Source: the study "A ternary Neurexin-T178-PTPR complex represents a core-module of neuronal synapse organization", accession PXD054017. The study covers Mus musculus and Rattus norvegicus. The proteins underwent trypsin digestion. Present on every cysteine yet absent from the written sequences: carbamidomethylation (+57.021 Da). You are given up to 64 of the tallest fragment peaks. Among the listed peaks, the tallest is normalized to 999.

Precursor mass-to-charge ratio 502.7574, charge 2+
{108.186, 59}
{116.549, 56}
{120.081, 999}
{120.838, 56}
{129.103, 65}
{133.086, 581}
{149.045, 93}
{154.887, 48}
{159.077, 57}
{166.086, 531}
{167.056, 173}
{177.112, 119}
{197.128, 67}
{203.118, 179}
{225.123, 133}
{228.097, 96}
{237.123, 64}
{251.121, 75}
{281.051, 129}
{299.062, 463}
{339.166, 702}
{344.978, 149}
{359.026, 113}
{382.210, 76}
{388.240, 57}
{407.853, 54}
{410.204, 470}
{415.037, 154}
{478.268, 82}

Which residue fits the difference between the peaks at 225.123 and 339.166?
The difference is 114.043, which corresponds to asparagine (N), residue mass 114.043.

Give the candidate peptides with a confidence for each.
(-17.03)-QLNAITGSAF (confident)

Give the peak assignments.
| m/z | ion |
|---|---|
| 120.081 | imm(F) |
| 339.166 | b3 |
| 166.086 | y1 |
| 410.204 | b4 |
| 225.123 | b2 |
| 382.210 | a4 |
| 197.128 | a2 |
| 237.123 | y2 |
| 159.077 | internal TG |

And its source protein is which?
Netrin receptor DCC (Dcc, P70211, Mus musculus), residues 1438 to 1447; number of other genes with the same peptide: 1.

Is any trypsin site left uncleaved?
Count: 0.

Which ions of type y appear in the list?
y1 and y2.

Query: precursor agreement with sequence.
We calculate m/z 502.7560, so the error is +2.8 ppm.